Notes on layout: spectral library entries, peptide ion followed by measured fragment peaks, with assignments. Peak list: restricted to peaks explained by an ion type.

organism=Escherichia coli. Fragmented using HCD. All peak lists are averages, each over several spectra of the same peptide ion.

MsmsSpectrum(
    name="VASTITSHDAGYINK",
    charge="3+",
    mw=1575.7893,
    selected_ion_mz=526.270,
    mass_to_charge=np.array([143.118, 129.102, 171.113, 261.155, 136.076, 147.113, 703.849, 1105.524, 110.072, 130.086, 553.267, 780.389, 1004.477, 609.810, 459.227, 917.446, 739.367, 244.129, 665.364, 502.743, 374.240, 594.326, 730.365, 593.274, 651.333]),
    i=np.array([100, 98, 62, 52, 43, 36, 36, 34, 31, 28, 25, 23, 23, 20, 19, 19, 18, 18, 18, 15, 14, 10, 9, 8, 7]),
    annotation=["a2", "y1-H2O", "b2", "y2", "Imm-Y", "y1", "y13²⁺", "y10", "Imm-H", "y1-NH3", "y10²⁺", "y7", "y9", "y11²⁺", "y8²⁺", "y8", "y14²⁺", "y2-NH3", "y6", "y9²⁺", "y3", "y5", "y14-H2O²⁺", "b12-H2O²⁺", "y12-H2O²⁺"]
)
Match probability: 99%